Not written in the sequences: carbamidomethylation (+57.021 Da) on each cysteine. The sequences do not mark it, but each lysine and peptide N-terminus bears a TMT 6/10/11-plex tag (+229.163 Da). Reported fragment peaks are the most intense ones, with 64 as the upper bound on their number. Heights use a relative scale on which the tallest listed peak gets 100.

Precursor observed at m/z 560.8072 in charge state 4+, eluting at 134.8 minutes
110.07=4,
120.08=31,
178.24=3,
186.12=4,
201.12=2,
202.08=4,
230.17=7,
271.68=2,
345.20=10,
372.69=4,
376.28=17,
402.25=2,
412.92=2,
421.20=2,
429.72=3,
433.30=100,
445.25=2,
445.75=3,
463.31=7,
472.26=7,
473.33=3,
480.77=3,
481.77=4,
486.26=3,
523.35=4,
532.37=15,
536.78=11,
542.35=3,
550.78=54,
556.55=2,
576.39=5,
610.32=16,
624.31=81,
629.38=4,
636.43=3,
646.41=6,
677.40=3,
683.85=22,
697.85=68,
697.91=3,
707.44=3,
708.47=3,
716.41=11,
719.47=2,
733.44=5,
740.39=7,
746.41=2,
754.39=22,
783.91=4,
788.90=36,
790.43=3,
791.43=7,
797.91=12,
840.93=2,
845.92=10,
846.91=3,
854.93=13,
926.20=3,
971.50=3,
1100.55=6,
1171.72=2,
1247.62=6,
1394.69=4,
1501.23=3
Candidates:
  DQRDNLEFFLSNVGK: 99%
PTMs: only the fixed ones; Chemical formula: C94[13C]8H160N24[15N]2O30; Calculated mass: 2239.2003 Da; Mass error: -0.3 ppm; Intensity explained: 77%; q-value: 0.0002; Taxon: Felis catus; Measured neutral mass: 2239.200 Da; Residues the ladder does not order: Q2-D4
Marked peaks:
110.07=4 ?,
120.08=31 F immonium,
178.24=3 ?,
186.12=4 ?,
201.12=2 int LS,
202.08=4 int SN,
230.17=7 whole tag,
271.68=2 ?,
345.20=10 b1,
372.69=4 b4^2,
376.28=17 y1,
402.25=2 ?,
412.92=2 ?,
421.20=2 b5-NH3^2,
429.72=3 b5^2,
433.30=100 y2,
445.25=2 ?,
445.75=3 ?,
463.31=7 ?,
472.26=7 ?,
473.33=3 ?,
480.77=3 ?,
481.77=4 ?,
486.26=3 b6^2,
523.35=4 ?,
532.37=15 y3,
536.78=11 ?,
542.35=3 ?,
550.78=54 b7^2,
556.55=2 parent-NH3^4,
576.39=5 ?,
610.32=16 ?,
624.31=81 b8^2,
629.38=4 y4-NH3,
636.43=3 ?,
646.41=6 y4,
677.40=3 ?,
683.85=22 ?,
697.85=68 b9^2,
697.91=3 ?,
707.44=3 ?,
708.47=3 ?,
716.41=11 y5-NH3,
719.47=2 ?,
733.44=5 y5,
740.39=7 ?,
746.41=2 ?,
754.39=22 b10^2,
783.91=4 ?,
788.90=36 b11-H2O^2,
790.43=3 ?,
791.43=7 ?,
797.91=12 b11^2,
840.93=2 ?,
845.92=10 b12-H2O^2,
846.91=3 ?,
854.93=13 b12^2,
926.20=3 ?,
971.50=3 ?,
1100.55=6 b7,
1171.72=2 ?,
1247.62=6 b8,
1394.69=4 b9,
1501.23=3 ?

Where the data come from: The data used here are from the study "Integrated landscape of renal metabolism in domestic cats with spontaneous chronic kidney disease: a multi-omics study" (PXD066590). The material is from Felis catus. Tissue bead-beaten in RIPA, spiked with beta-lactoglobulin, reduced, alkylated, acetone precipitated, trypsin/Lys-C digested, TMT 6-plex labelled, pooled, RP and SCX cleaned; nanoLC-MS/MS on Orbitrap Fusion Lumos, three injections per TMT set. The proteins underwent trypsin digestion. Acquisition instrument: Orbitrap Fusion Lumos.